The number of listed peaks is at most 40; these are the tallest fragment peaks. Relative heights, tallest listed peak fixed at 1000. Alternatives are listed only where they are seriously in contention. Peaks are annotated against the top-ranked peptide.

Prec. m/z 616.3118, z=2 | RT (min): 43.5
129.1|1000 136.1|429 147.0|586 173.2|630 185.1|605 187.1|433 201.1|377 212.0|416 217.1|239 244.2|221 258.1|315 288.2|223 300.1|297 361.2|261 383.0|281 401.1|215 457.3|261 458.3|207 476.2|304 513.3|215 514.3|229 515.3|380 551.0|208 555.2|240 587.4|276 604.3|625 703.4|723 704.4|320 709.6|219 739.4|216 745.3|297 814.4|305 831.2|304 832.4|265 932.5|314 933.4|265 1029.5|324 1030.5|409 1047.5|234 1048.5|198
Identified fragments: 129.1: y1-H2O+, 703.4: y6+, 604.3: y5+, 185.1: b2+, 147.0: y1+, 704.4: y6+ M+1, 932.5: y8+, 476.2: y4+, 300.1: b3+, 383.0: b4-H2O+, 361.2: y3+, 1047.5: y9+, 739.4: b7-NH3+, 401.1: b4+, 1048.5: y9+ M+1
Possible identities:
1. [Acetyl]-AADTQVQDTLK [99%]
PTMs: acetylation on the N-terminus; Error: -0.1 ppm; Share of listed intensity explained: 45%; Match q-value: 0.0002; Precursor neutral mass: 1230.609 Da

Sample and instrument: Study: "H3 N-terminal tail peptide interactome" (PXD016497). Sample species: Xenopus laevis. The digest was prepared with trypsin. For these measurements the instrument was Orbitrap Fusion and fragmentation was done by HCD. The fragment scans are low resolution (about ±0.5 m/z).